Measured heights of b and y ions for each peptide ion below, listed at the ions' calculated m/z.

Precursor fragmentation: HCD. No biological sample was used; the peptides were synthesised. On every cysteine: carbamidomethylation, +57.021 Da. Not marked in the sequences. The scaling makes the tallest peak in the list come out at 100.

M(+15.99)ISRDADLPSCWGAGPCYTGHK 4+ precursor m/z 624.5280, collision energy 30
805.35(100%)[b7] 918.43(68%)[b8] 919.41(64%)[y8] 789.33(45%)[y14 2+] 460.21(44%)[y8 2+] 431.70(38%)[y7 2+]
1047.47(27%)[y10] 862.39(27%)[y7] 403.18(26%)[b7 2+] 526.56(23%)[y14 3+] 147.11(22%)[y1] 605.30(21%)[y5]
442.24(17%)[y4] 617.28(16%)[y11 2+] 524.24(13%)[y10 2+] 990.45(12%)[y9] 740.81(12%)[y13 2+] 697.29(11%)[y12 2+]
341.19(9%)[y3] 459.72(8%)[b8 2+] 495.73(7%)[y9 2+] 284.17(6%)[y2] 1233.55(5%)[y11] 383.17(5%)[y6 2+]
261.13(5%)[b2] 345.67(4%)[b6 2+] 564.25(4%)[y15 3+] 551.76(4%)[b10 2+] 504.26(4%)[b4] 307.14(3%)[y8 3+]

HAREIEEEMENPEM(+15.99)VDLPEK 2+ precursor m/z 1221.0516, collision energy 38
373.21(100%)[y3] 486.29(31%)[y4] 994.46(21%)[b8] 147.11(20%)[y1] 1368.58(18%)[b11] 276.16(16%)[y2]
684.80(16%)[b11 2+] 1254.54(14%)[b10] 601.32(7%)[y5] 627.77(7%)[b10 2+] 209.10(6%)[b2] 865.42(6%)[b7]
736.37(5%)[b6] 733.32(5%)[b12 2+]

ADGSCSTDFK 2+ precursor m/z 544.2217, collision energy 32
901.37(100%)[y8] 757.32(74%)[y6] 597.29(71%)[y5] 294.18(70%)[y2] 187.07(62%)[b2] 147.11(45%)[y1]
844.35(28%)[y7] 510.26(22%)[y4] 409.21(18%)[y3] 244.09(14%)[b3] 379.16(10%)[y6 2+] 422.68(4%)[y7 2+]
331.12(3%)[b4]